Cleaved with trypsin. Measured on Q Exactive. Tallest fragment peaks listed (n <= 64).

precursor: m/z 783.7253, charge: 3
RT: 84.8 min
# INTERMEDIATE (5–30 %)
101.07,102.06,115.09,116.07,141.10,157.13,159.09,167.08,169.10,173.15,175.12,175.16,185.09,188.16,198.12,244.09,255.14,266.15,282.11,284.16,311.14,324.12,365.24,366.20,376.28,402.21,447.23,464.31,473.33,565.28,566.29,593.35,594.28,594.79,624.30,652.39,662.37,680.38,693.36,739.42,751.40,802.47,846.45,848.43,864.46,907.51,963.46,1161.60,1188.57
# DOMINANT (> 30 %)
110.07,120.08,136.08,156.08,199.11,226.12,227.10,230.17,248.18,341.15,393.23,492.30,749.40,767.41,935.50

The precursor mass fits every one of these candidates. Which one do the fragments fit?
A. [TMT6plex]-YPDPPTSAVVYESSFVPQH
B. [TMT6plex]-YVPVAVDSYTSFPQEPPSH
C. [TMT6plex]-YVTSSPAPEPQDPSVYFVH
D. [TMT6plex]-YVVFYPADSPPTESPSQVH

C

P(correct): 99%
Fragment annotation:
| m/z | ion |
|---|---|
| 101.07 | imm. Q |
| 102.06 | imm. E |
| 110.07 | imm. H |
| 120.08 | imm. F |
| 136.08 | imm. Y |
| 141.10 | internal PA-CO |
| 156.08 | y1 |
| 167.08 | internal SP-H2O |
| 169.10 | internal PA |
| 185.09 | internal SP |
| 198.12 | internal PQ-CO |
| 199.11 | internal PE-CO |
| 226.12 | internal PQ |
| 227.10 | internal PE |
| 230.17 | tag ion |
| 244.09 | internal QD |
| 255.14 | y2 |
| 266.15 | internal PAP |
| 284.16 | internal PSV |
| 311.14 | internal YF |
| 341.15 | internal PQD |
| 365.24 | a1 |
| 393.23 | b1 |
| 402.21 | y3 |
| 447.23 | internal PSVY |
| 464.31 | a2 |
| 492.30 | b2 |
| 565.28 | y4 |
| 593.35 | b3 |
| 594.79 | y10++ |
| 624.30 | internal PQDPSV |
| 652.39 | a4 |
| 662.37 | b4-H2O |
| 680.38 | b4 |
| 693.36 | internal PSVYFV |
| 739.42 | a5 |
| 749.40 | b5-H2O |
| 767.41 | b5 |
| 846.45 | b6-H2O |
| 848.43 | y7 |
| 864.46 | b6 |
| 907.51 | a7 |
| 935.50 | b7 |
| 963.46 | y8 |
| 1161.60 | b9 |
| 1188.57 | y10 |